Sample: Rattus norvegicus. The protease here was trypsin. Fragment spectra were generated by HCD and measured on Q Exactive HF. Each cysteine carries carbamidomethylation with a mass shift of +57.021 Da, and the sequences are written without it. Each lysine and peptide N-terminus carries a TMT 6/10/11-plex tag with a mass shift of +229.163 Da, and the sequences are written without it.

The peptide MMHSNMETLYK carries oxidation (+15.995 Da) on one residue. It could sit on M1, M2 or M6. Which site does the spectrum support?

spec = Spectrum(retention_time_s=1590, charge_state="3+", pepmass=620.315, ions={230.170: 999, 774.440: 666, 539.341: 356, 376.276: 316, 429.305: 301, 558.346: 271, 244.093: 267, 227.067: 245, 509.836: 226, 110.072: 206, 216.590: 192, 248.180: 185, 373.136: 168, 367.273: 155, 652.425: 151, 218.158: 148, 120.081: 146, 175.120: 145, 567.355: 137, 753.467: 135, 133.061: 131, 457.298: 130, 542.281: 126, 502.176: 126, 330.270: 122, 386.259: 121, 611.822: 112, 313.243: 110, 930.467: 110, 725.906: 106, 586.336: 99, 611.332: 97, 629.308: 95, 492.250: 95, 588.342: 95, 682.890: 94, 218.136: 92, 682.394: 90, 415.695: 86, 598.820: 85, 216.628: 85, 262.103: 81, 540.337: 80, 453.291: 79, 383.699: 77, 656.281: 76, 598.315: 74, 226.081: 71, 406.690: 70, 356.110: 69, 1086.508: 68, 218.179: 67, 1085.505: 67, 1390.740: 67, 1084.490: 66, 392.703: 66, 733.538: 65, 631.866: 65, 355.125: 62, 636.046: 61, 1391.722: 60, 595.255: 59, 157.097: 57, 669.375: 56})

The modification sits at M6, so the peptide is MMHSNM[Oxidation]ETLYK. b5++ at 415.695, b2 at 492.250 and b3 at 629.308 can be explained by M6 but not by M2. Checked against b5++ at 415.695, b2 at 492.250 and b3 at 629.308: M6 fits, no fit for M1.

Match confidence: near certain
Explained peaks:
| m/z | ion |
|---|---|
| 376.276 | y1 |
| 539.341 | y2 |
| 652.425 | y3 |
| 753.467 | y4 |
| 492.250 | b2 |
| 629.308 | b3 |
| 415.695 | b5++ |
| 406.690 | b5-H2O++ |
| 595.255 | b8-H2O++ |
| 110.072 | immonium H |
| 230.170 | whole tag |